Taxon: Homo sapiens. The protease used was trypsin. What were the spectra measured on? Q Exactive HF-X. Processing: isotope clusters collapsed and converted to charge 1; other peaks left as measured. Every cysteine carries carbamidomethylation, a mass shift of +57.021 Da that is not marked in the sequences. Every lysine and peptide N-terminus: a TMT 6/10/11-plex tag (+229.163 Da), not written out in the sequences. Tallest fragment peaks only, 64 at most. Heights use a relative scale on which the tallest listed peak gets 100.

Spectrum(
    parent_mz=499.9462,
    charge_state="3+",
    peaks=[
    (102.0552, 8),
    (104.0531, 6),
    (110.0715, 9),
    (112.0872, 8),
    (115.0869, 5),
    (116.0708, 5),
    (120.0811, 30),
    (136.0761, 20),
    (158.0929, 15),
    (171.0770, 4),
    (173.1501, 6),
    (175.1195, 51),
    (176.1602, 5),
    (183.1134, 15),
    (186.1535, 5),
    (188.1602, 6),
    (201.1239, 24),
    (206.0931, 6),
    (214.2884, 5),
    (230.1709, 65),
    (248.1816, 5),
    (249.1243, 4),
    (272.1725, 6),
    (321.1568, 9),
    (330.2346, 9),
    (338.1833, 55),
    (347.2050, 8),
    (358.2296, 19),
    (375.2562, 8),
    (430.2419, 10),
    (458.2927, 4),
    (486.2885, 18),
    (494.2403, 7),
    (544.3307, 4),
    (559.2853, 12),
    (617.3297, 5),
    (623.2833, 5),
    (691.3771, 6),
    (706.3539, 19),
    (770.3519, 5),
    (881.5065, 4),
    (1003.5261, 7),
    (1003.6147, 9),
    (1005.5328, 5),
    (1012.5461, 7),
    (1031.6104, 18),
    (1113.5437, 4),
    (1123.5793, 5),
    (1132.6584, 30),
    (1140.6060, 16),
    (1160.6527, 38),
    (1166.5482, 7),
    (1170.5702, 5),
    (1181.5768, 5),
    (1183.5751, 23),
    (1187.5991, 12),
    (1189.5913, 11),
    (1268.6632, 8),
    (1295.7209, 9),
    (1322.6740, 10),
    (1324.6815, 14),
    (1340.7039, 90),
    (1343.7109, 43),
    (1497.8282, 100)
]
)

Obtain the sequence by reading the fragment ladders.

A precursor at m/z 499.9462 with charge 3+ means a neutral mass of 1496.817 Da.

The y ladder begins at 19.018 (water plus a proton) and is read from the C-terminus:
y1 175.1195: +156.1017 = R
y2 338.1833: +163.0638 = Y
y? 881.5065: +543.3232 = a gap that fits K(+229.16) + W (order open)
y? 1012.5461: +131.0396 = M
y? 1140.6060: +128.0599 = Q
Remaining mass between the last y ion and MH+: 357.22 = Q with the terminal +229.16

b series, read from the N-terminus, beginning at a proton (1.007):
b1 358.2296: +357.2223 = Q with the terminal +229.16
b2 486.2885: +128.0589 = Q
b3 617.3297: +131.0412 = M
b5 1031.6104: +414.2807 = a gap that fits G + K(+229.16) (order open)
b6 1160.6527: +129.0423 = E
MH+ minus water minus the last b ion: 319.16 = a gap that fits R + Y (order open)

These singly charged ions give only part of the sequence: QQM[414.2807]EYR.

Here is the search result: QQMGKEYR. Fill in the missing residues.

GK[+229.1629] accounts for the 414.2807 gap (calc. 414.279).
Calculated mass 1496.818 Da; observed 1496.817 Da.

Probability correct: 99%
Peak assignments: 175.1195 (y1+); 338.1833 (y2+); 881.5065 (y5+); 1012.5461 (y6+); 1140.6060 (y7+); 358.2296 (b1+); 486.2885 (b2+); 617.3297 (b3+); 1031.6104 (b5+); 1160.6527 (b6+); 158.0929 (y1-NH3+); 321.1568 (y2-NH3+); 1123.5793 (y7-NH3+); 330.2346 (a1+); 458.2927 (a2+); 1003.6147 (a5+); 1132.6584 (a6+); 1497.8282 (precursor+); 544.3307 (internal GKE); 102.0552 (Imm-E); 104.0531 (Imm-M); 112.0872 (Imm-R-NH3); 136.0761 (Imm-Y); 230.1709 (tag ion)